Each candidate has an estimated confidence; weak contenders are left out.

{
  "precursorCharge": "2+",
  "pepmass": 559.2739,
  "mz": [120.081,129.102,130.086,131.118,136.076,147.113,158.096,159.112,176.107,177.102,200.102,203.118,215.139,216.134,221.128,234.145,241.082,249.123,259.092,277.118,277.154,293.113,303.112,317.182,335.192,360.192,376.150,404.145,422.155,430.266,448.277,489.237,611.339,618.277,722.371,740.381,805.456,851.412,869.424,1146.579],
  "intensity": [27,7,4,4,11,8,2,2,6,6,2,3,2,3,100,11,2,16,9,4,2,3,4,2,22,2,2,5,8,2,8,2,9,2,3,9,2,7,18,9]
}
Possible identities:
- TFEEYLTSK (prob. 0.99)
Molecular formula: C51H76N10O18 | Error: -0.6 ppm | Share of listed intensity explained: 86% | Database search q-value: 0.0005
Peak assignments:
120.081 imm F
129.102 y1-H2O
130.086 y1-NH3
136.076 imm Y
147.113 y1
215.139 internal LT
216.134 y2-H2O
221.128 a2
234.145 y2
241.082 internal EE-H2O
249.123 b2
259.092 internal EE
277.118 internal FE
277.154 internal YL
293.113 internal EY
317.182 y3-H2O
335.192 y3
404.145 internal EEY-H2O
422.155 internal EEY
430.266 y4-H2O
448.277 y4
611.339 y5
722.371 y6-H2O
740.381 y6
851.412 y7-H2O
869.424 y7

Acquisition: Species in the dataset: Spodoptera frugiperda and Trichoplusia ni. Recorded for this sample: strain: Sf21; material: cells; extract: tryptic peptides, high pH reversed-phase prefractionated; method: MaxQuant Andromeda peak list, HCD FTMS. The peptides come from proteins digested with trypsin. Fragment m/z values are singly charged equivalents where a charge could be assigned, and as recorded otherwise.